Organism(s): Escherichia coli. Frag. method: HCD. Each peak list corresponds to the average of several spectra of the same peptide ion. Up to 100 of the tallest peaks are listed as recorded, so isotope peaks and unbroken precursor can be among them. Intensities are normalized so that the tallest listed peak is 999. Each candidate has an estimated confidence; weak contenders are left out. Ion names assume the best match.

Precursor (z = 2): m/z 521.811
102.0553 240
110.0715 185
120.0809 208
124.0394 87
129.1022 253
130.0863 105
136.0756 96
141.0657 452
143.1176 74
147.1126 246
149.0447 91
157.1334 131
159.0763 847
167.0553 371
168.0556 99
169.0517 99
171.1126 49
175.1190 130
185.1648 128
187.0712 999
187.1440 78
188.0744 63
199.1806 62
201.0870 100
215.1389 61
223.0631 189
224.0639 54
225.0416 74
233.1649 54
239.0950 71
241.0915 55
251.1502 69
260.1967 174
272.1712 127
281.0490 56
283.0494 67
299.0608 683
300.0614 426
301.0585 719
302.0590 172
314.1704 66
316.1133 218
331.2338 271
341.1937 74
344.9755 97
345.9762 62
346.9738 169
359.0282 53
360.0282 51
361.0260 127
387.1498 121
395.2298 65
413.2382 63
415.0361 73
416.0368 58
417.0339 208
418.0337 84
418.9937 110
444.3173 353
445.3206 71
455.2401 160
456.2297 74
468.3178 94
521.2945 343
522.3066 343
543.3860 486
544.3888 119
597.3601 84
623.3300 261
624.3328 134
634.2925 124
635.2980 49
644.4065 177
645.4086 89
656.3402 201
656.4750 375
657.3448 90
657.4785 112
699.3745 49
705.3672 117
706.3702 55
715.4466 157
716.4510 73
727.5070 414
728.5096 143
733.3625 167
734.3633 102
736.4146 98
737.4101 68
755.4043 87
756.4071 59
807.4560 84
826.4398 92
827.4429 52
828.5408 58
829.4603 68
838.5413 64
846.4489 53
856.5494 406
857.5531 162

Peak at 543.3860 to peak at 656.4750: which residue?
The two peaks differ by 113.0890; this matches leucine or isoleucine (L/I), residue mass 113.0841.

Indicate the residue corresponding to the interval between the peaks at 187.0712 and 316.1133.
Subtraction gives 129.0421, which matches the residue mass of glutamate (E) (129.0426).

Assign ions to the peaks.
mz,ion
147.1126,y1
260.1967,y2
331.2338,y3
444.3173,y4
543.3860,y5
656.4750,y6
727.5070,y7
856.5494,y8
187.0712,b2
316.1133,b3
387.1498,b4
129.1022,y1-H2O
130.0863,y1-NH3
838.5413,y8-H2O
159.0763,a2
314.1704,internal-EAI
413.2382,internal-EAIV
102.0553,imm. E
188.0744,b2 13C
445.3206,y4 13C
544.3888,y5 13C
657.4785,y6 13C
728.5096,y7 13C
857.5531,y8 13C

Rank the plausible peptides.
GEEAIVLALK [0.99]

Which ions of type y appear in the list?
y1, y2, y3, y4, y5, y6, y7 and y8.

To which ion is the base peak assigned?
At m/z 187.0712: b2, corresponding to the first 2 residues (GE), charge 1+.